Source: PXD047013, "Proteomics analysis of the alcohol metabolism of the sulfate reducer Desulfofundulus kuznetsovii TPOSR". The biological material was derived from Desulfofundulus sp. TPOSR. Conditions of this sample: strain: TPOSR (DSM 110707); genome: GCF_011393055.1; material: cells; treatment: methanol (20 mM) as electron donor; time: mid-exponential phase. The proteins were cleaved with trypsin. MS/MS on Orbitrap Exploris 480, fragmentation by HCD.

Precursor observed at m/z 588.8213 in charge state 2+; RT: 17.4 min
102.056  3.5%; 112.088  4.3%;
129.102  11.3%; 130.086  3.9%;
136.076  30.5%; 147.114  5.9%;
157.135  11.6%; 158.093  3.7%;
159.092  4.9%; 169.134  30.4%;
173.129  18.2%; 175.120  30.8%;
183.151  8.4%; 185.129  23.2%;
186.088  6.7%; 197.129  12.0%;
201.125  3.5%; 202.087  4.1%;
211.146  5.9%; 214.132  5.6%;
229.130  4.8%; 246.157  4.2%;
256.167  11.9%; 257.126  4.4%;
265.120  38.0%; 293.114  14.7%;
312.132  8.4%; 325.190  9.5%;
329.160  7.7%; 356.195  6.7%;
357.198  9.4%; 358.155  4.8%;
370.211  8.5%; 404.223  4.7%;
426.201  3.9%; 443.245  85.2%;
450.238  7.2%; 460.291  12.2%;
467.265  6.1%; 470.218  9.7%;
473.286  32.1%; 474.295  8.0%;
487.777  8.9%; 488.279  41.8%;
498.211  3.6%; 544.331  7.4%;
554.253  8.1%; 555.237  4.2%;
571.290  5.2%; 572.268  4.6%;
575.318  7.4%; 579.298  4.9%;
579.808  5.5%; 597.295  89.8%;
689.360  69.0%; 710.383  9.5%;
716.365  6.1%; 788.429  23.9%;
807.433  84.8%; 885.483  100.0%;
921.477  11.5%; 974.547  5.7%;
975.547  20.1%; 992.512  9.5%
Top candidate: LAANPIPGMHR
Confidence in the match: high, 99%
Mods: none; Calculated monoisotopic mass: 1175.6233 Da; Share of listed intensity explained: 31%; Backbone bonds with an ion: 6 of 10; From protein: Aspartate aminotransferase (SAMN02745219_03478, A0A1M6MMJ2)
Annotation:
102.056  3.5% (?); 112.088  4.3% (imm R-NH3);
129.102  11.3% (?); 130.086  3.9% (?);
136.076  30.5% (?); 147.114  5.9% (?);
157.135  11.6% (a2); 158.093  3.7% (y1-NH3);
159.092  4.9% (?); 169.134  30.4% (?);
173.129  18.2% (?); 175.120  30.8% (y1);
183.151  8.4% (?); 185.129  23.2% (b2);
186.088  6.7% (?); 197.129  12.0% (?);
201.125  3.5% (?); 202.087  4.1% (?);
211.146  5.9% (?); 214.132  5.6% (?);
229.130  4.8% (?); 246.157  4.2% (?);
256.167  11.9% (b3); 257.126  4.4% (internal-AAN);
265.120  38.0% (?); 293.114  14.7% (?);
312.132  8.4% (?); 325.190  9.5% (internal-NPI);
329.160  7.7% (?); 356.195  6.7% (?);
357.198  9.4% (?); 358.155  4.8% (?);
370.211  8.5% (b4); 404.223  4.7% (y7++);
426.201  3.9% (?); 443.245  85.2% (?);
450.238  7.2% (b5-NH3); 460.291  12.2% (?);
467.265  6.1% (b5); 470.218  9.7% (?);
473.286  32.1% (?); 474.295  8.0% (?);
487.777  8.9% (?); 488.279  41.8% (?);
498.211  3.6% (?); 544.331  7.4% (?);
554.253  8.1% (?); 555.237  4.2% (?);
571.290  5.2% (?); 572.268  4.6% (?);
575.318  7.4% (?); 579.298  4.9% (?);
579.808  5.5% (?); 597.295  89.8% (y5);
689.360  69.0% (?); 710.383  9.5% (y6);
716.365  6.1% (?); 788.429  23.9% (?);
807.433  84.8% (y7); 885.483  100.0% (?);
921.477  11.5% (y8); 974.547  5.7% (?);
975.547  20.1% (?); 992.512  9.5% (y9)